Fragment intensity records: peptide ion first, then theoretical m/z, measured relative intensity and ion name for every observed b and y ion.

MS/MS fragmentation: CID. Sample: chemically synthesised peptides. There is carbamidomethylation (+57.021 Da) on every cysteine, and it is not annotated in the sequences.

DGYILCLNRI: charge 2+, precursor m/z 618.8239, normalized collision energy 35
288.203 = 5 "y2", 336.119 = 22 "b3", 402.246 = 13 "y3", 449.203 = 16 "b4", 451.268 = 3 "y7^2+",
515.330 = 15 "y4", 532.800 = 7 "y8^2+", 553.277 = 100 "b9^2+", 561.310 = 2 "y9^2+", 562.287 = 18 "b5",
675.361 = 34 "y5", 722.318 = 8 "b6", 788.445 = 42 "y6", 835.402 = 11 "b7", 901.529 = 16 "y7",
949.445 = 4 "b8", 1105.546 = 3 "b9"

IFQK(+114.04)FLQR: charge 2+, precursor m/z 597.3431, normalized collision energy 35
175.119 = 9 "y1", 261.160 = 16 "b2", 303.178 = 47 "y2", 389.218 = 12 "b3", 389.716 = 5 "b5^2+",
403.238 = 1 "y5^2+", 416.262 = 35 "y3", 467.267 = 61 "y6^2+", 510.287 = 1 "b7^2+", 540.801 = 100 "y7^2+",
563.330 = 65 "y4", 631.356 = 29 "b4", 778.425 = 19 "b5", 805.468 = 61 "y5", 891.509 = 39 "b6",
933.526 = 50 "y6", 1019.567 = 31 "b7", 1080.595 = 3 "y7"

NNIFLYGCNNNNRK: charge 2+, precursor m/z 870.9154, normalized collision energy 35
342.177 = 40 "b3", 417.257 = 3 "y3", 460.212 = 7 "y7^2+", 488.723 = 4 "y8^2+", 489.246 = 16 "b4",
531.300 = 7 "y4", 570.254 = 7 "y9^2+", 602.330 = 16 "b5", 626.796 = 11 "y10^2+", 645.343 = 6 "y5",
700.330 = 27 "y11^2+", 756.872 = 16 "y12^2+", 759.386 = 14 "y6", 765.393 = 16 "b6", 797.863 = 9 "b13^2+",
813.894 = 13 "y13^2+", 822.414 = 17 "b7", 919.416 = 14 "y7", 976.438 = 93 "y8", 982.445 = 3 "b8",
1096.488 = 1 "b9", 1139.501 = 100 "y9", 1210.531 = 1 "b10", 1252.585 = 40 "y10", 1324.574 = 1 "b11",
1399.654 = 44 "y11", 1438.617 = 3 "b12", 1512.738 = 3 "y12", 1594.718 = 4 "b13"

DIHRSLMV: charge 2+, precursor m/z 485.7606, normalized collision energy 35
229.118 = 4 "b2", 249.127 = 12 "y2", 305.159 = 3 "b5^2+", 362.211 = 48 "y3", 366.177 = 8 "b3",
371.705 = 56 "y6^2+", 427.221 = 100 "b7^2+", 428.247 = 24 "y7^2+", 449.243 = 3 "y4", 522.278 = 5 "b4",
605.344 = 19 "y5", 609.310 = 7 "b5", 722.394 = 40 "b6", 742.403 = 18 "y6", 853.435 = 12 "b7"